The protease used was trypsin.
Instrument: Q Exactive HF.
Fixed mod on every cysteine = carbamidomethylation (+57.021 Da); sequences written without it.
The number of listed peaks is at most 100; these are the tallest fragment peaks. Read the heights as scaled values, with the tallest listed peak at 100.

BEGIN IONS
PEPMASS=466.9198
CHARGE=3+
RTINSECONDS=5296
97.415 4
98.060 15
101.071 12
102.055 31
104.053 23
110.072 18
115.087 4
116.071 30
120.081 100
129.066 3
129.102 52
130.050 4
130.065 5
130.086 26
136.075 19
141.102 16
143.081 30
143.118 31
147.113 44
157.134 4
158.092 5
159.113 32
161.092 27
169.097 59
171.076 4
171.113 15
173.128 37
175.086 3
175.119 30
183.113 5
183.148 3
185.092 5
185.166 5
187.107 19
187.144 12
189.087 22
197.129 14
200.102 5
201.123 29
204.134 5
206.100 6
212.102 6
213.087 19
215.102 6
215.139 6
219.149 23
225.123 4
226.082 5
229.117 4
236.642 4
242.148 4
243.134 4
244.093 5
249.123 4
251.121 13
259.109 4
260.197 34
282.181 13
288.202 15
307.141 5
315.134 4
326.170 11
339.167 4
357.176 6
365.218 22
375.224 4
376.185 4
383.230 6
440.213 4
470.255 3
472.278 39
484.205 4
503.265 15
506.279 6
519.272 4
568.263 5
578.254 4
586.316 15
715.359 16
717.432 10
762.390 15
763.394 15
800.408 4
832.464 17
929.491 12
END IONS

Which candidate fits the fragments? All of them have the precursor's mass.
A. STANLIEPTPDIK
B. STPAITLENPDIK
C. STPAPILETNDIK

The answer is B, STPAITLENPDIK.

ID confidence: 99%
Assignments:
mz,ion
129.10,y1-18
147.11,y1
472.28,y4
260.20,y2
102.06,Imm-E
161.09,a2
130.09,y1-17
189.09,b2
715.36,y6
586.32,y5
282.18,int PAI
929.49,y8
326.17,int PDI
383.23,int TPAI
357.18,b4
171.08,b2-18
375.22,y3
236.64,y4^2
440.21,int NPDI
339.17,b4-18
470.26,b5